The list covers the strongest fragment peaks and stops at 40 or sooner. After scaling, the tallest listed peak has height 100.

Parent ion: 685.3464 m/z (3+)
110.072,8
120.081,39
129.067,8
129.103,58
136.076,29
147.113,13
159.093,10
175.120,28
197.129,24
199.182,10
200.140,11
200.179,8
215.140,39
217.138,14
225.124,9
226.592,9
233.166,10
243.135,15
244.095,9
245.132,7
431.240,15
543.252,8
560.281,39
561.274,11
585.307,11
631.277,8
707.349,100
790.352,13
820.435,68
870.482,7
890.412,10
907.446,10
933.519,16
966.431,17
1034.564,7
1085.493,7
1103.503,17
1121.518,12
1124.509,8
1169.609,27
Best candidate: Q[Deamidated]LENYKNETILFEQQR
Confidence in the match: 80%
Could also be: QLENYKN[Deamidated]ETILFEQQR (prob. 10%); QLEN[Deamidated]YKNETILFEQQR (prob. 5%)
Measured neutral mass: 2053.017 Da
Fragment matches (first sequence):
| m/z | ion |
|---|---|
| 175.120 | y1 |
| 431.240 | y3 |
| 560.281 | y4 |
| 707.349 | y5 |
| 820.435 | y6 |
| 933.519 | y7 |
| 1034.564 | y8 |
| 243.135 | b2 |
| 1121.518 | b9 |
| 543.252 | y4-NH3 |
| 225.124 | b2-H2O |
| 631.277 | b5-H2O |
| 1103.503 | b9-H2O |
| 215.140 | a2 |
| 244.095 | int. EN |
| 120.081 | imm F |
| 136.076 | imm Y |

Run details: The sample was taken from Arabidopsis thaliana. Peptides were produced with trypsin as the protease. Spectra from Orbitrap Exploris 240, fragmentation method HCD.